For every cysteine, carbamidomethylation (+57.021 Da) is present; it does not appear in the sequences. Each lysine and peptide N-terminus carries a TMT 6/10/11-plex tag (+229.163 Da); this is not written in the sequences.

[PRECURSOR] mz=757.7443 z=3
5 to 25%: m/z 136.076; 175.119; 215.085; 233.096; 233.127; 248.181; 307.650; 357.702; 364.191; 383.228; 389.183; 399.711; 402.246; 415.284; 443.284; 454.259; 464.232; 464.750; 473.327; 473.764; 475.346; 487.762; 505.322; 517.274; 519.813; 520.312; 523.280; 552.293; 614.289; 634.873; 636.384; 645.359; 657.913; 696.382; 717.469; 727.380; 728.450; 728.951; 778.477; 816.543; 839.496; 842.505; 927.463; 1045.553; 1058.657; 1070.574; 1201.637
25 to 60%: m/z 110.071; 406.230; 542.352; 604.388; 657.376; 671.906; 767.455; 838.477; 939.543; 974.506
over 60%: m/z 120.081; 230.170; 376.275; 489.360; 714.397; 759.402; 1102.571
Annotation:
y1 +K 376.275
y2 +L 489.360
y3 +D 604.388
y4 +Y 767.455
y5 +A 838.477
y6 +T 939.543
y7 +M 1070.574
b2 +NV 443.284
b3 +V 542.352
b4 +D 657.376
b5 +G 714.397
b7 +PY 974.506
b8 +A 1045.553
b9 +G 1102.571
b10 +V 1201.637
b5-H2O 696.382
a2 415.284
internal-MT-H2O 215.085
internal-MT 233.096
internal-GPYA 389.183
immonium Y 136.076
cleaved tag 230.170
Proposed sequence: NVVDGPYAGVMTAYDLK
Est. probability: 99%
Modifications: only the fixed ones | Monoisotopic mass: 2270.2023 Da | Precursor mass error: +3.9 ppm | Matched intensity: 53% | Backbone bonds with an ion: 14 of 16 | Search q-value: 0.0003 | Organism: Homo sapiens | Neutral mass: 2270.211 Da | Residues whose order the peaks leave open: N1-V2, P6-Y7

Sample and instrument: Source organism: Homo sapiens. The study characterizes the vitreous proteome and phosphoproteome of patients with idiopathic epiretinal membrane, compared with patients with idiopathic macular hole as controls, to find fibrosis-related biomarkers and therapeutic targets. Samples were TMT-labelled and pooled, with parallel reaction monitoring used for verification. The sample: material: vitreous humor. Proteins were digested with trypsin. The instrument was Orbitrap Exploris 480, and the fragmentation method was HCD.